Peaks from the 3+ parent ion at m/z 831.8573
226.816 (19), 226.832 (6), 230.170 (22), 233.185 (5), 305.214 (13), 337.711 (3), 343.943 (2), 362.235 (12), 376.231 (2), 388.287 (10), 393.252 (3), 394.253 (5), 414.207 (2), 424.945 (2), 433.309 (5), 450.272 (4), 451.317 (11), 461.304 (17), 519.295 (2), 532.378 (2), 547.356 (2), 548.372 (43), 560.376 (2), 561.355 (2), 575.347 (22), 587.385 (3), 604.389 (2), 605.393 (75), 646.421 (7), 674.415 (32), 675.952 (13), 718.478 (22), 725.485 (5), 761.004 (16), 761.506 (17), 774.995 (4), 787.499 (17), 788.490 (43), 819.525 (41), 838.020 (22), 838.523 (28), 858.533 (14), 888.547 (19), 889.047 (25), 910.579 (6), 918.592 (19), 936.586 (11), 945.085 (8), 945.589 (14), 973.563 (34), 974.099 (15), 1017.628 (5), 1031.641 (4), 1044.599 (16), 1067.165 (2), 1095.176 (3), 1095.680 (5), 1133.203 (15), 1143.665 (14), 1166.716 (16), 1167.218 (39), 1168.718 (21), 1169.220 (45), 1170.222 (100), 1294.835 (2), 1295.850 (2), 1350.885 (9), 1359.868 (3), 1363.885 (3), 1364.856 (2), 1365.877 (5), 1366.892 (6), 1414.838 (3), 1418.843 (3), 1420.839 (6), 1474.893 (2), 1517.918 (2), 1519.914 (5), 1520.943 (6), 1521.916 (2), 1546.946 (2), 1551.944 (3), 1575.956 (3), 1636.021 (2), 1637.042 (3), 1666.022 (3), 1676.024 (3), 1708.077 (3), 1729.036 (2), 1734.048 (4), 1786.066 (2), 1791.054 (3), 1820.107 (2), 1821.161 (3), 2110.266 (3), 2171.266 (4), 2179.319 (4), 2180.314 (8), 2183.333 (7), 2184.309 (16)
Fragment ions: 451.317 y1, 548.372 y2, 605.393 y3, 718.478 y4, 819.525 y5, 918.592 y6, 1350.885 y7, 675.952 y7²⁺, 725.485 y8²⁺, 761.004 y9²⁺, 1636.021 y10, 910.579 y12²⁺, 362.235 b1, 461.304 b2, 575.347 b3, 674.415 b4, 787.499 b5, 858.533 b6, 973.563 b7, 1044.599 b8, 1143.665 b9, 1575.956 b10, 788.490 b10²⁺, 838.020 b11²⁺, 888.547 b12²⁺, 945.085 b13²⁺, 587.385 y3-H2O, 433.309 a2, 547.356 a3, 646.421 a4, 532.378 internal VK[TMTpro], 305.214 tag ion, 761.506 y9²⁺ 13C, 838.523 b11²⁺ 13C, 889.047 b12²⁺ 13C, 945.589 b13²⁺ 13C
Match: [TMTpro]-GVNVLADAVK[TMTpro]VTLGPK[TMTpro] (confidence 0.99)
Elemental formula: C95[13C]21H200N22[15N]6O30
Monoisotopic mass: 2492.5512 Da
Intensity explained: 56%
Precursor neutral mass: 2492.550 Da
Residues the ladder does not order: none

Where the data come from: Protease: trypsin. The peptides were measured on Orbitrap Fusion Lumos.